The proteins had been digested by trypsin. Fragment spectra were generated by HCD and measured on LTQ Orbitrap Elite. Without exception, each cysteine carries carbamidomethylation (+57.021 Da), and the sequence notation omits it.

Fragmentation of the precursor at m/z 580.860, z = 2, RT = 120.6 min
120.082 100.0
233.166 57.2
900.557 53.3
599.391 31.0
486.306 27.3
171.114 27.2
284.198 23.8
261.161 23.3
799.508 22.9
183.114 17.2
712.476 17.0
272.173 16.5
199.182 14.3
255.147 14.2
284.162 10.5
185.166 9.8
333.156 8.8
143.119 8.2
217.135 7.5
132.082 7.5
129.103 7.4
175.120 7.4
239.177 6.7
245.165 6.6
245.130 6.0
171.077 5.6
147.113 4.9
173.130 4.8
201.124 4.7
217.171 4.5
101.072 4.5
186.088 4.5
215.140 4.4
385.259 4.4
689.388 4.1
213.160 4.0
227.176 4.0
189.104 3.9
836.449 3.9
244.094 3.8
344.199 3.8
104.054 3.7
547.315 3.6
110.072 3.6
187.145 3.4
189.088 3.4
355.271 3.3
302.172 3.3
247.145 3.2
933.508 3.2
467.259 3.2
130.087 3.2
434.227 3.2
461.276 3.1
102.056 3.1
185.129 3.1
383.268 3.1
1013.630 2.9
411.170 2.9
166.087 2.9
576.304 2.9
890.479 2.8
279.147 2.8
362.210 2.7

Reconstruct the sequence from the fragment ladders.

A neutral mass of 1159.705 Da follows from the precursor at m/z 580.860 with charge 2+.

The y series goes from the C-terminus, and its starting value is water plus a proton (19.018):
y1 175.120: +156.102 = R
y2 272.173: +97.053 = P
y3 385.259: +113.086 = L/I
y4 486.306: +101.047 = T
y5 599.391: +113.085 = L/I
y6 712.476: +113.085 = L/I
y7 799.508: +87.032 = S
y8 900.557: +101.049 = T
Intact peptide (MH+) less the final y ion: 260.16 = a gap that may be F + L/I (this step gives no order)

b fragments, read from the N-terminus, starting with one proton (1.007):
b2 261.161: +260.154 = a gap that may be F + L/I (this step gives no order)
b3 362.210: +101.049 = T

So far the sequence reads [260.154]TSLLTLPR, with masses in place of the unread parts. L stands for leucine or isoleucine, which have the same mass.

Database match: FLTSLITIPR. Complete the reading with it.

The gap of 260.154 is FL, calculated 260.152.
Total: 1159.696 Da calculated, 1159.705 Da from the precursor.

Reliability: high, 99%
Fragment assignments: immonium F 120.082 | TS-H2O internal 171.077 | SL-CO internal 173.130 | y1 175.120 | SL-H2O internal 183.114 | LT-CO internal 187.145 | TS internal 189.088 | SL internal 201.124 | LT internal 215.140 | a2 233.166 | y2-NH3 255.147 | b2 261.161 | y2 272.173 | LTS-H2O internal 284.162 | LTS internal 302.172 | b3-H2O 344.199 | b3 362.210 | y3 385.259 | y4 486.306 | y5 599.391 | y6 712.476 | y7 799.508 | y8 900.557
Probably mixed in: LLPFIDLSNK [z=2] - y1 147.113 | b2 227.176 | y4 461.276 | y5 576.304 | y6 689.388 | y8 933.508